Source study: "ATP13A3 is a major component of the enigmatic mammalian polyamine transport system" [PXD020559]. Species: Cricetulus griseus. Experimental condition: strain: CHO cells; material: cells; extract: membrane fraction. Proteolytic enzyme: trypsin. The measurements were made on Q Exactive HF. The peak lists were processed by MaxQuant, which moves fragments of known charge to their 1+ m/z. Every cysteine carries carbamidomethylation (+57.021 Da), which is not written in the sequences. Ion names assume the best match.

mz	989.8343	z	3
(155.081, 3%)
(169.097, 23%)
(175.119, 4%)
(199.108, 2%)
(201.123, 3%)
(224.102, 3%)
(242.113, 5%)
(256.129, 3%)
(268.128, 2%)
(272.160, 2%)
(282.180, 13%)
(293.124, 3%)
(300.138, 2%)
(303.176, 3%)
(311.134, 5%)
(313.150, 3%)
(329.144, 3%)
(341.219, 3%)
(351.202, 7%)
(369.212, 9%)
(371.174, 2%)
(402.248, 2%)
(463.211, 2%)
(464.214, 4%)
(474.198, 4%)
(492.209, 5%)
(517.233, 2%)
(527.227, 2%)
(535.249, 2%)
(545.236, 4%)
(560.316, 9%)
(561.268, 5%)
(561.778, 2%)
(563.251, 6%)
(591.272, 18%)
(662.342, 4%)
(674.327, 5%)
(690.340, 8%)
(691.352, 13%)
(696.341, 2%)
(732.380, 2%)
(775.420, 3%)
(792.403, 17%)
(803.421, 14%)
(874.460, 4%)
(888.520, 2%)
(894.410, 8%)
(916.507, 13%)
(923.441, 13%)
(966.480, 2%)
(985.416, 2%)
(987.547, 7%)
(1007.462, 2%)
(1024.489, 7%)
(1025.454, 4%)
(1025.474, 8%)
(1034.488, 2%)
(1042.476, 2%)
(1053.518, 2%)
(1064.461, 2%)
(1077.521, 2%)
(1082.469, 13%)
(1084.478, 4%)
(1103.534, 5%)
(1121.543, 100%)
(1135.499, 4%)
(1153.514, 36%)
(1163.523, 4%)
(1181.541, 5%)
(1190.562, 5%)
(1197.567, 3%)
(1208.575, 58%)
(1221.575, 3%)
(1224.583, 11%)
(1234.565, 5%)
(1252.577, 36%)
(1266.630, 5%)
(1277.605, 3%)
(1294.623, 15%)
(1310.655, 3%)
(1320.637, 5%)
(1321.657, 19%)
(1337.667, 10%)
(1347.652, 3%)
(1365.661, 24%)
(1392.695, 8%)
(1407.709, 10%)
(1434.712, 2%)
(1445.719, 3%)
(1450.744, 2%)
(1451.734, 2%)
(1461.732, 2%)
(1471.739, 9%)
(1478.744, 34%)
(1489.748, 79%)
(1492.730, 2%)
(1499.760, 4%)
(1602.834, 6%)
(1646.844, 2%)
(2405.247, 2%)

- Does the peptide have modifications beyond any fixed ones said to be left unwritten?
  No modification to report.

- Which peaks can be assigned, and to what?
  175.119 = y1 +R, 303.176 = y2 +Q, 402.248 = y3 +V, 560.316 = y5 +GT, 691.352 = y6 +M, 792.403 = y7 +T, 923.441 = y8 +M, 1024.489 = y9 +T, 1121.543 = y10 +P, 1208.575 = y11 +S, 1321.657 = y12 +L, 1392.695 = y13 +A, 1489.748 = y14 +P, 1602.834 = y15 +L, 2405.247 = y22, 169.097 = b2 +AP, 313.150 = b4 +GS, 894.410 = b9, 1025.454 = b10 +M, 1153.514 = b11 +Q, 1252.577 = b12 +V, 1365.661 = b13 +L, 1478.744 = b14 +L, 1646.844 = b16 +PA, 674.327 = y6-NH3, 1007.462 = y9-NH3, 1103.534 = y10-H2O, 1190.562 = y11-H2O, 1471.739 = y14-H2O, 545.236 = b6-H2O, 1135.499 = b11-H2O, 1234.565 = b12-H2O, 1347.652 = b13-H2O, 1224.583 = b24-NH3^2, 1337.667 = a13, 1450.744 = a14, 155.081 = internal-PG, 199.108 = internal-PT, 201.123 = internal-LS, 224.102 = internal-PGS-H2O, 242.113 = internal-PGS, 272.160 = internal-ALS, 282.180 = internal-LPA, 329.144 = internal-PGSS, 341.219 = internal-QVL, 369.212 = internal-PALS, 463.211 = internal-PPHM, 492.209 = internal-PGSSY, 591.272 = internal-PPHMQ, 690.340 = internal-PPHMQV

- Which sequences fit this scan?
  1. APGSSYPPHMQVLLPALSPTMTMGTVQR | 0.99

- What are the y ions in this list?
  y1, y2, y3, y5, y6, y7, y8, y9, y10, y11, y12, y13, y14, y15 and y22.

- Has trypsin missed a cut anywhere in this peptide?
  The peptide contains none.